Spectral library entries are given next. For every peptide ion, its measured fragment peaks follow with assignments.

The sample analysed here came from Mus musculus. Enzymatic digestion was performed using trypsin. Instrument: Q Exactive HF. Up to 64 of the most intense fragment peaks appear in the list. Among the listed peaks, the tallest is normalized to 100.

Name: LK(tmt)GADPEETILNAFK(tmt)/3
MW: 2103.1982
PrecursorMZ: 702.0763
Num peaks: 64
101.072 6
102.055 8 imm(E)
110.072 12
116.071 7
120.081 17 imm(F)
136.076 11
158.093 6
159.092 7
173.150 6
175.119 12
176.160 8
187.144 6
198.077 7
199.108 23 int PE-CO
213.087 9 int DP
227.103 36 int PE
230.171 100 cleaved tag
288.204 7
315.259 8
343.255 16
345.111 6
345.197 23
356.145 16 int PEE
357.722 7 b5^2
359.213 6
369.225 10
372.160 7
376.276 98 y1
416.270 6
439.183 10
444.267 13
470.769 7 b7^2
471.349 7 b2
473.330 12
489.360 26
523.345 42 y2
535.290 8 b8^2
575.306 10
576.809 11 b9-H2O^2
585.815 7 b9^2
594.383 29 y3
599.409 12 b4
600.399 7
602.445 10
617.420 7
676.350 6
690.362 6
691.398 9 y4-NH3
696.426 9 b5-H2O
704.350 27
708.425 44 y4
714.436 60 b5
719.396 6
797.472 9
803.419 26
804.486 7 y5-NH3
815.482 7
821.510 26 y5
827.522 8
843.479 6
916.505 12
1029.587 6
1247.732 8
1249.748 6
Conf.: near certain